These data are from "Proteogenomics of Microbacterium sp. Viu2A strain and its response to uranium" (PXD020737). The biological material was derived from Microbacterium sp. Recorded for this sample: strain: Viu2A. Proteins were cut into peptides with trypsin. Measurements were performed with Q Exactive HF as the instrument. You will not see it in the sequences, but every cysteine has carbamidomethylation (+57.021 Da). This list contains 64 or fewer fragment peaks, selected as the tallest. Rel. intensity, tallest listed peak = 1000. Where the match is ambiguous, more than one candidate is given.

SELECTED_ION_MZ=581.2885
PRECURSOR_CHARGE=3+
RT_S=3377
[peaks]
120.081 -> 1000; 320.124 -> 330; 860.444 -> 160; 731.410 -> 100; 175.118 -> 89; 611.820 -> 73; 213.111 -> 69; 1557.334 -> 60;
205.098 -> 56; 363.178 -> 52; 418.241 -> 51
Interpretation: FGDLSPAGHEEIAAATR, 90%
Molecular formula: C75H116N22O26
Explained intensity: 94%
Bonds covered: 7 of 16
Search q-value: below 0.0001
Observed mass: 1740.844 Da
Order not fixed by the main ion series: F1-G2, L4-S5, P6-H9, E11-A13, A14-T16
Peaks accounted for:
120.081,F immonium
175.118,y_1
205.098,b_2
320.124,b_3
363.178,internal PAGH
418.241,y_4
611.820,y_12(2+)
731.410,y_7
860.444,y_8